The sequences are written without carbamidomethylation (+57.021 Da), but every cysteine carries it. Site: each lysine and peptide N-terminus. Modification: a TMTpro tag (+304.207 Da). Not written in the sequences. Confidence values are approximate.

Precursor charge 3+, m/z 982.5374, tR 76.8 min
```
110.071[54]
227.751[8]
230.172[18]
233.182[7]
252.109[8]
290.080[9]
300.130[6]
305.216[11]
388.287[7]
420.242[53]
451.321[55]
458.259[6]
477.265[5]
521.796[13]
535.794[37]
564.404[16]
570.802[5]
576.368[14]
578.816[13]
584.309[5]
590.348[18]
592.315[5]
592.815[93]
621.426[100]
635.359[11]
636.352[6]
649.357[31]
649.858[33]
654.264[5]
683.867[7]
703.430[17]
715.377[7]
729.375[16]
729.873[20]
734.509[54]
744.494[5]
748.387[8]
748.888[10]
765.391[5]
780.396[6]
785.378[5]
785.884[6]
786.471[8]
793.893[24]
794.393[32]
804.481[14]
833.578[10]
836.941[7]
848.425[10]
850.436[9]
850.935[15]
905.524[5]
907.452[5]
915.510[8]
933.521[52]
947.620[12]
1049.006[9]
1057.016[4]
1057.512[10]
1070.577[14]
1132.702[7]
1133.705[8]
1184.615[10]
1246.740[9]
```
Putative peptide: N(deam)GLLTEHNICEINGQNVIGLK
Reliability: 0.99
Formula: C115[13C]14H215N31[15N]4O40S; Backbone bonds with an ion: 19 of 20; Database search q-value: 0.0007; Protein: Syntenin-1 (SDCBP, O00560); Neutral mass: 2944.590 Da; Order taken from the database: G14-Q15
Marked peaks: 110.071: immonium H; 252.109: HN internal; 290.080: CE internal; 300.130: NGQ internal; 305.216: tag ion; 420.242: b1; 451.321: y1; 477.265: b2; 535.794: b7(2+); 564.404: y2; 590.348: b3; 592.815: b8(2+); 621.426: y3; 649.357: b9(2+); 649.858: b9(2+) isotope; 703.430: b4; 729.375: b10(2+); 729.873: b10(2+) isotope; 734.509: y4; 785.378: b11-NH3(2+); 785.884: b11-NH3(2+) isotope; 786.471: b5-H2O; 793.893: b11(2+); 794.393: b11(2+) isotope; 804.481: b5; 833.578: y5; 850.436: b12(2+); 850.935: b12(2+) isotope; 905.524: a6; 907.452: b13(2+); 915.510: b6-H2O; 933.521: b6; 947.620: y6; 1057.016: b16(2+); 1057.512: b16(2+) isotope; 1070.577: b7; 1132.702: y8; 1133.705: y8 isotope; 1184.615: b8; 1246.740: y9

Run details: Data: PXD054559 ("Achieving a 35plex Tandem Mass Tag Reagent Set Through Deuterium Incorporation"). The specimen is from Homo sapiens. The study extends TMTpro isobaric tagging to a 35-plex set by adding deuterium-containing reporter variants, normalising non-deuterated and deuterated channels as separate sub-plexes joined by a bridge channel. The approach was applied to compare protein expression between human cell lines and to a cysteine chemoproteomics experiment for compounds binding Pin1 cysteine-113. Conditions of this sample: material: cells. Digestion enzyme: trypsin. Fragmentation technique: HCD.